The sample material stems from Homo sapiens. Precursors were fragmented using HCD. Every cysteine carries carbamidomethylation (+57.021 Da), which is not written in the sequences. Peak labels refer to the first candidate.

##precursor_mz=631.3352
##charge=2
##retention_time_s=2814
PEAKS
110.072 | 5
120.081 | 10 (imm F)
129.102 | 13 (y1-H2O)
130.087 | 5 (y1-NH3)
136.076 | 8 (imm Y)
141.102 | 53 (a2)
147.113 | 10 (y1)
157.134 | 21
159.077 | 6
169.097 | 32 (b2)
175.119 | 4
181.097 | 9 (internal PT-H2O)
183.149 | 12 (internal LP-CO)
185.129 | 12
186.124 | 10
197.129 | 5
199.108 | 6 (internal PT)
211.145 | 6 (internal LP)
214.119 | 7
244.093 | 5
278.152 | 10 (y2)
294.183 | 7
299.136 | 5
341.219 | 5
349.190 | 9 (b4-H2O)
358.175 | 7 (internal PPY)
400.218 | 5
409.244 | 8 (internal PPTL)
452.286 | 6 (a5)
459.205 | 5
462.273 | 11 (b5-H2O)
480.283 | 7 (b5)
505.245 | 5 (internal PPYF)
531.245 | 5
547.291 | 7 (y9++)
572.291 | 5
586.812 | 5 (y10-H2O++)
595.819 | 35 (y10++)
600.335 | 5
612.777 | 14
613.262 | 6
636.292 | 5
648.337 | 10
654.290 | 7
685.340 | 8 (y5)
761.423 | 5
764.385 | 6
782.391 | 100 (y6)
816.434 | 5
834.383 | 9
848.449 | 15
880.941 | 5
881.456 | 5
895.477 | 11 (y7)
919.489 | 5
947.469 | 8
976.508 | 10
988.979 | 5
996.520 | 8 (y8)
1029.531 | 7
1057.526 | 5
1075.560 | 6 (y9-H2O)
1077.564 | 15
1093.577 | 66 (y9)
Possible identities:
1. APPTLPPYFMK	secure
PTMs: none
Mass error: -1.4 ppm
Cleavages seen: 8 of 10
Source protein: Ataxin-1 (ATXN1, P54253)
Position in protein: 566-576
Observed mass: 1260.656 Da
Order taken from the database: P7-F9